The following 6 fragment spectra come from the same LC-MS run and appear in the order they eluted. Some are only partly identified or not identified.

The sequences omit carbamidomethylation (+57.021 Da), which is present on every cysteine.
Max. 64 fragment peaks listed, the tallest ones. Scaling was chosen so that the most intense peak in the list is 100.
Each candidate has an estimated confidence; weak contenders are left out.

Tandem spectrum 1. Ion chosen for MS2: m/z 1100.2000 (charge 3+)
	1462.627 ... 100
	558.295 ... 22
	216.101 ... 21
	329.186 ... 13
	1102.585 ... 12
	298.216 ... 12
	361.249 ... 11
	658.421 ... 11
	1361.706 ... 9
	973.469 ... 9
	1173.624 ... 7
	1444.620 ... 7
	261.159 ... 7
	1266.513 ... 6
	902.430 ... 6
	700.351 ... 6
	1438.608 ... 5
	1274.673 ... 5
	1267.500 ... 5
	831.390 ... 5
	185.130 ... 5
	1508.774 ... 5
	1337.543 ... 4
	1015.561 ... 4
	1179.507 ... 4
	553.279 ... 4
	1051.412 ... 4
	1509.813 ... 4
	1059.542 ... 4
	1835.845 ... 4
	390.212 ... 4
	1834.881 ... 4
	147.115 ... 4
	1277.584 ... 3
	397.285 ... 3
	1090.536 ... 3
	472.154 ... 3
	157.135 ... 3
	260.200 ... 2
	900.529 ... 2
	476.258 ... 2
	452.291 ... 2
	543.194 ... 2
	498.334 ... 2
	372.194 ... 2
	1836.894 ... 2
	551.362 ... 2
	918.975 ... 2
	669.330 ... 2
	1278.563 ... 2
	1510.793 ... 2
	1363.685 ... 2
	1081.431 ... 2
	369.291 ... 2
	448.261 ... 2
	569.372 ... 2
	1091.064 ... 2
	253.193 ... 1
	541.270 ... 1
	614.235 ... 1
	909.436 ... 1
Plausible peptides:
#1 (+42.01)-QALGWVAMAPKPGPYVKEMNDAAMFYTNR (90%)
Fragment assignments: [(390.212, "y3"), (553.279, "y4"), (700.351, "y5"), (831.390, "y6"), (902.430, "y7"), (973.469, "y8"), (1462.627, "y12"), (1444.620, "y12-H2O"), (1835.845, "y15-NH3"), (1274.673, "b12-H2O")]

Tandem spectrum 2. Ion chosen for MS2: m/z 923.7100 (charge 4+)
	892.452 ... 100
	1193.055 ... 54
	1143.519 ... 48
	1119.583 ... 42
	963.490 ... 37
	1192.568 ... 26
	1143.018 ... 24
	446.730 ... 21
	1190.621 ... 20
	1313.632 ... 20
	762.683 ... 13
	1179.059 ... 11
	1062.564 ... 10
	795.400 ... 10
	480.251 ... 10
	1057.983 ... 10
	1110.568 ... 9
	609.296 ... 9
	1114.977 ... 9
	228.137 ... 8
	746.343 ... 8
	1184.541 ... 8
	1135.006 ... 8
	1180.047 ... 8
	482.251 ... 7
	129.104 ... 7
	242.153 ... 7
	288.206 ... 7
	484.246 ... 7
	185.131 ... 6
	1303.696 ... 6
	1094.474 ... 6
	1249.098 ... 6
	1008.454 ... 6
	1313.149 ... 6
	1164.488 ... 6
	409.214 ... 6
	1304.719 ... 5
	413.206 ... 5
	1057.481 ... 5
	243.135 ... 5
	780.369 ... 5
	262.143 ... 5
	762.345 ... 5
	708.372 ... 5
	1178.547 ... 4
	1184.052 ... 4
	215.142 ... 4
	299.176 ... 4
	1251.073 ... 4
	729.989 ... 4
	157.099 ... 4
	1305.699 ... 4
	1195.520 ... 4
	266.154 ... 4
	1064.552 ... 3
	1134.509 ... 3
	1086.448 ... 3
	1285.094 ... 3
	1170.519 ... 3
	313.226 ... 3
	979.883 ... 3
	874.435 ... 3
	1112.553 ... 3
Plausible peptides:
#1 (+42.01)-RLESLSAESHRPPGNCGEVNGVIAGVAPSVEAFDK (90%)
Fragment assignments: [(262.143, "y2"), (409.214, "y3"), (480.251, "y4"), (609.296, "y5"), (708.372, "y6"), (795.400, "y7"), (892.452, "y8"), (446.730, "y8²⁺"), (963.490, "y9"), (482.251, "y9²⁺"), (1062.564, "y10"), (1119.583, "y11"), (1190.621, "y12"), (1303.696, "y13"), (129.104, "y1-H2O"), (874.435, "y8-H2O"), (157.099, "internal-GV"), (185.131, "internal-IA"), (215.142, "internal-LE-CO"), (228.137, "internal-AGV"), (242.153, "internal-IAG"), (243.135, "internal-LE"), (299.176, "internal-AGVA"), (413.206, "internal-PSVE"), (484.246, "internal-PSVEA")]

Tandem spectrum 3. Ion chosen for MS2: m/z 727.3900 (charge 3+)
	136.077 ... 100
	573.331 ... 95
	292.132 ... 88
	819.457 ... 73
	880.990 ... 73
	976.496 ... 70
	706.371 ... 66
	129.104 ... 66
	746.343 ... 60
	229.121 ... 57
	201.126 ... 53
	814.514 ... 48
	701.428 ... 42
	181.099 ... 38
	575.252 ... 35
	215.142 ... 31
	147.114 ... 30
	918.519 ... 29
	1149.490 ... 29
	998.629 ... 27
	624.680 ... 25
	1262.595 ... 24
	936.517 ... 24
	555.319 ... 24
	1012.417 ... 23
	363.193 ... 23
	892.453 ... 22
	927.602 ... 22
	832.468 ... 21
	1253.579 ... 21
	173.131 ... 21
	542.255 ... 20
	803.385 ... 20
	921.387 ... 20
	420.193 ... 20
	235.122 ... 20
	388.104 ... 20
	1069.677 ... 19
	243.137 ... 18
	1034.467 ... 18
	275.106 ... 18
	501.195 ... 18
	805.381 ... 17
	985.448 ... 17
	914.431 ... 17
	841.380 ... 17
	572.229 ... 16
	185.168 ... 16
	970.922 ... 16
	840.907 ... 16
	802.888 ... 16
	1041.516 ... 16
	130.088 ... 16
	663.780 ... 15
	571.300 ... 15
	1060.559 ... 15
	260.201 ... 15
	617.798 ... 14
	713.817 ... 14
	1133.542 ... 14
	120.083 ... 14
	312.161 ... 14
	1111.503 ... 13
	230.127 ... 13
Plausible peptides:
#1 YQQPHENDVAALLKPISEK (99%)
Fragment assignments: [(147.114, "y1"), (363.193, "y3"), (573.331, "y5"), (701.428, "y6"), (814.514, "y7"), (927.602, "y8"), (998.629, "y9"), (1069.677, "y10"), (832.468, "y15²⁺"), (880.990, "y16²⁺"), (292.132, "b2"), (420.193, "b3"), (1012.417, "b8"), (1111.503, "b9"), (1253.579, "b11"), (129.104, "y1-H2O"), (130.088, "y1-NH3"), (230.127, "y4-NH3²⁺"), (555.319, "y5-H2O"), (936.517, "y17-NH3²⁺"), (275.106, "b2-NH3"), (136.077, "imm(Y)")]

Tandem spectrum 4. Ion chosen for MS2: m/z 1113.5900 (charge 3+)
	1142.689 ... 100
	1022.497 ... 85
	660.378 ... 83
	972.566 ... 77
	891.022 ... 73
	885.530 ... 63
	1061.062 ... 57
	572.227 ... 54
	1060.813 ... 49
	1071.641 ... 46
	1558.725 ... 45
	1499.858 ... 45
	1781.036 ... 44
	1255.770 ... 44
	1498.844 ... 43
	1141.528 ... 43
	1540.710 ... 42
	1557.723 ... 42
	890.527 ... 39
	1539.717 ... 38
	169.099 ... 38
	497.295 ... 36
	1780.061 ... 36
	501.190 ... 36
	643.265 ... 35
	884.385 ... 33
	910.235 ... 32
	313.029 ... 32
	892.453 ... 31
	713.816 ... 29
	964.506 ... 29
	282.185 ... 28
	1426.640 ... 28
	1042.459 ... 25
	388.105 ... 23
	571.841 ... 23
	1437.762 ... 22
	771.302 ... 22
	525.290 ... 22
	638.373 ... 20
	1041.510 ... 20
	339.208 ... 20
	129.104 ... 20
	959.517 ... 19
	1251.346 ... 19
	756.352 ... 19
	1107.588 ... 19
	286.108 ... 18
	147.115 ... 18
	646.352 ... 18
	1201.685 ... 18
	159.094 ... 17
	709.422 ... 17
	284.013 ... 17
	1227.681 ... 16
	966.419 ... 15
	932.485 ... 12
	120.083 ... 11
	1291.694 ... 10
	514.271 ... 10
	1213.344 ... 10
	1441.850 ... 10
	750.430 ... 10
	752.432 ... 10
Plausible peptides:
#1 (+42.01)-SNMFNHLSAVSESIPALGWIAVSPKPGPYVK (60%)
#2 anything else (40%)
Fragment assignments: [(147.115, "y1"), (660.378, "y6"), (885.530, "y8"), (972.566, "y9"), (1071.641, "y10"), (1142.689, "y11"), (571.841, "y11²⁺"), (1255.770, "y12"), (1441.850, "y13"), (1498.844, "y14"), (1780.061, "y17"), (890.527, "y17²⁺"), (129.104, "y1-H2O"), (1107.588, "precursor-H2O³⁺"), (120.083, "imm(F)"), (159.094, "imm(W)"), (891.022, "y17²⁺ 13C"), (1499.858, "y14 13C")]

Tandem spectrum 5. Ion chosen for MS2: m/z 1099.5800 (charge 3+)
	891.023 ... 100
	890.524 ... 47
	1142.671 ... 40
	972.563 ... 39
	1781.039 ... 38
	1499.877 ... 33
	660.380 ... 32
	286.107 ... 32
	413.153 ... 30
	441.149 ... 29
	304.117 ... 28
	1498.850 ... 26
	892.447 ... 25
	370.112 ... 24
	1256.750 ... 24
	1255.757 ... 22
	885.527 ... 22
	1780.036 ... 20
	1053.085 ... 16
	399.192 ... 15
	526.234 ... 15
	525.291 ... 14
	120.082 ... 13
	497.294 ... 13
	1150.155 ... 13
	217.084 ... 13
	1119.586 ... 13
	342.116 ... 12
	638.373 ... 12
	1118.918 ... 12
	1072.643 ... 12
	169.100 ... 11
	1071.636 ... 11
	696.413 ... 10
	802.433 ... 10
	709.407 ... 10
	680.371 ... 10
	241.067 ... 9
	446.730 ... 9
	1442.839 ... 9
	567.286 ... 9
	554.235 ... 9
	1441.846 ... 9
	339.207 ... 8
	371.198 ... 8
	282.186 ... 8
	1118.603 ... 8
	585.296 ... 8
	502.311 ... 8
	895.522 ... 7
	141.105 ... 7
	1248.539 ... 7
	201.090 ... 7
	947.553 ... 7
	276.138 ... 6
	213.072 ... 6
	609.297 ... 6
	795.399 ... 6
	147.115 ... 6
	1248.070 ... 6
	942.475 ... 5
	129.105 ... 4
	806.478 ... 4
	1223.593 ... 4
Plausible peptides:
#1 SNMFNHLSAVSESIPALGWIAVSPKPGPYVK (90%)
Fragment assignments: [(147.115, "y1"), (660.380, "y6"), (885.527, "y8"), (972.563, "y9"), (1071.636, "y10"), (1142.671, "y11"), (1255.757, "y12"), (1441.846, "y13"), (1498.850, "y14"), (806.478, "y15²⁺"), (1780.036, "y17"), (890.524, "y17²⁺"), (129.105, "y1-H2O"), (282.186, "internal-IPA"), (286.107, "internal-SES-H2O"), (304.117, "internal-SES"), (339.207, "internal-PALG"), (525.291, "internal-PALGW"), (638.373, "internal-PALGWI"), (120.082, "imm(F)"), (891.023, "y17²⁺ 13C"), (1072.643, "y10 13C"), (1442.839, "y13 13C"), (1781.039, "y17 13C")]

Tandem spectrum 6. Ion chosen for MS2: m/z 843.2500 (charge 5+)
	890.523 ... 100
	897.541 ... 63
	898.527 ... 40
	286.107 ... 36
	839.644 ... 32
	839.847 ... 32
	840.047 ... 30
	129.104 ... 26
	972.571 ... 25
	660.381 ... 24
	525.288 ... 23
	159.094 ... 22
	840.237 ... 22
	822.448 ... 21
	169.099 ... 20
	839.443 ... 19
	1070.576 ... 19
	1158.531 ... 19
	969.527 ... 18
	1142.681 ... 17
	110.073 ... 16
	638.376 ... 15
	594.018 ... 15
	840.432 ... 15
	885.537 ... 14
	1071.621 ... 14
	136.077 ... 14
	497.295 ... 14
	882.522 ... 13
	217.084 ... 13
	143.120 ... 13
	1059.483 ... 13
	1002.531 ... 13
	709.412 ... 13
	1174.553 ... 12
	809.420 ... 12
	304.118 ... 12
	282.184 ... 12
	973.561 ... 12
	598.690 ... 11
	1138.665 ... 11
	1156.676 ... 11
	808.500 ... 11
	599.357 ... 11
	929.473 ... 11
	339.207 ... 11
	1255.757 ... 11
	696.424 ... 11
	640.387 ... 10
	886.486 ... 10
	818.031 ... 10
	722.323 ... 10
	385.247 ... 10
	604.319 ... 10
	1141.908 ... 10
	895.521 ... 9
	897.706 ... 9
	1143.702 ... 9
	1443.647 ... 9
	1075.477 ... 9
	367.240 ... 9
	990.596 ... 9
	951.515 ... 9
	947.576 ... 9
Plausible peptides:
#1 FRERNRGSNMFNHLSAVSESIPALGWIAVSPKPGPYVK (60%)
#2 anything else (40%)
Fragment assignments: [(660.381, "y6"), (885.537, "y8"), (972.571, "y9"), (1142.681, "y11"), (1255.757, "y12"), (890.523, "y17²⁺"), (594.018, "y17³⁺"), (1070.576, "y30³⁺"), (129.104, "y1-H2O"), (839.847, "precursor-NH3⁵⁺"), (282.184, "internal-IPA"), (286.107, "internal-SES-H2O"), (304.118, "internal-SES"), (339.207, "internal-PALG"), (525.288, "internal-PALGW"), (638.376, "internal-PALGWI"), (110.073, "imm(H)"), (136.077, "imm(Y)"), (159.094, "imm(W)"), (840.047, "precursor-NH3⁵⁺ 13C")]

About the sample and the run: The material is from Homo sapiens. These are HCD spectra.